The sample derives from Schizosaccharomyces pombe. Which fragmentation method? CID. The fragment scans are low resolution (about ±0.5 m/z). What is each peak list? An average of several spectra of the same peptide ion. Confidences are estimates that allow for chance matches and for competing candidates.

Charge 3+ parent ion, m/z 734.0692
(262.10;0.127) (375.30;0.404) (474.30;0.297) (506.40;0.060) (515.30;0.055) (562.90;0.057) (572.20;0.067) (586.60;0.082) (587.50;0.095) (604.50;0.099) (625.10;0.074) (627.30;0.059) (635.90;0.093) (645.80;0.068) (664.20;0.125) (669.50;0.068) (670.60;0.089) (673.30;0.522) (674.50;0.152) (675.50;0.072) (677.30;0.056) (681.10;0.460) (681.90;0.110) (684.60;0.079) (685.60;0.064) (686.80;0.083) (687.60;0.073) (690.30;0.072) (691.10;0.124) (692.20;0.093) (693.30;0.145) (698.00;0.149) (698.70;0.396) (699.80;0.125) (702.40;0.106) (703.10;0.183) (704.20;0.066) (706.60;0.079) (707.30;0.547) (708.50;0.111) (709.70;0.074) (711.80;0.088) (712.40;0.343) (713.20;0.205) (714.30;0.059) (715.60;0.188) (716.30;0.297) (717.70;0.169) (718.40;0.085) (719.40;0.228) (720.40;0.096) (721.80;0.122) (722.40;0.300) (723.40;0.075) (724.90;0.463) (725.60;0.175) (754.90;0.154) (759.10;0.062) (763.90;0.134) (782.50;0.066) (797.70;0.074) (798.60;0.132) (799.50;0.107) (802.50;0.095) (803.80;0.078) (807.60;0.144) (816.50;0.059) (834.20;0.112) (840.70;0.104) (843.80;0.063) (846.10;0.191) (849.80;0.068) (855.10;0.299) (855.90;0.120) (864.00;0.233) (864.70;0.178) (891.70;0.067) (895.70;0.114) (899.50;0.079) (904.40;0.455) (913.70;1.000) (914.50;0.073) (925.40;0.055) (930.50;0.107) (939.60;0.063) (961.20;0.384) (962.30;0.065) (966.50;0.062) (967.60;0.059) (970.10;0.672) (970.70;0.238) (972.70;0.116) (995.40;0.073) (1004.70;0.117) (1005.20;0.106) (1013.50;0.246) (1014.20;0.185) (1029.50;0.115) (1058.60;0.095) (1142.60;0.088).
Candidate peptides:
1. DRELATLTELQQQSLVLSR (prob. 99%)
Chemical formula: C93H162N28O33
Taxon: Schizosaccharomyces pombe
Order not shown by the fragments: D1-E9
Ion assignments:
b_16++: 913.70
b_17++: 970.10
b_16-H2O++: 904.40
y_3: 375.30
b_17-H2O++: 961.20
b_15-H2O++: 855.10
y_4: 474.30
b_18++: 1013.50
b_15++: 864.00
b_14++: 807.60
b_13++: 763.90
b_14-H2O++: 798.60
y_2: 262.10
b_18-H2O++: 1004.70
b_9: 1029.50
y_8: 930.50
y_9: 1058.60
y_7: 802.50
y_5: 587.50
b_11++: 635.90
b_10: 1142.60
y_10++: 586.60
b_7-NH3: 782.50
b_9++: 515.30